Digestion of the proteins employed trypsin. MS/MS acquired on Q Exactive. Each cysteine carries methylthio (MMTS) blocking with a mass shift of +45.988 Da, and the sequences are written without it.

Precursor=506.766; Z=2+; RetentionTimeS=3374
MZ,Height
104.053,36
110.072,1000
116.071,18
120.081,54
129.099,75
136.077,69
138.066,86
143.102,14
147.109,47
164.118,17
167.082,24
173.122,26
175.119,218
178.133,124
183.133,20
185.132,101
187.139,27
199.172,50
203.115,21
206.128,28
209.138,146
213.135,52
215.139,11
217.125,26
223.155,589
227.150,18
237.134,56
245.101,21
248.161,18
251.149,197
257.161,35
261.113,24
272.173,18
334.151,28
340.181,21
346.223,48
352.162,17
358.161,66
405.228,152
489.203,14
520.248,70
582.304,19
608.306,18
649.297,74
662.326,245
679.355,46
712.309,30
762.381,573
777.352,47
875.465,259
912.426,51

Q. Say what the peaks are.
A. imm(H) at 110.072; a2 at 223.155; y6 at 762.381; y7 at 875.465; y1 at 175.119; b2 at 251.149; y3 at 405.228; y5 at 649.297; internal LED at 358.161; b3-H2O at 346.223; imm(M) at 104.053; y2-NH3 at 257.161; b5 at 608.306; internal LEDM at 489.203

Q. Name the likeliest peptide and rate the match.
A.
#1 HILEDMVR, probability 0.99

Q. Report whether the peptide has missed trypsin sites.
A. No.

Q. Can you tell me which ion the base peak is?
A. Ion: imm(H). m/z: 110.072. Corresponds to the immonium ion of histidine.

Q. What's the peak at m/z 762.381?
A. The m/z 762.381 peak is y6, meaning the last 6 residues (LEDMVR), charge 1+.

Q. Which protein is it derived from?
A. Long-chain-fatty-acid--CoA ligase (ACSL1, A0A8V0XMJ6), residues 636 to 643.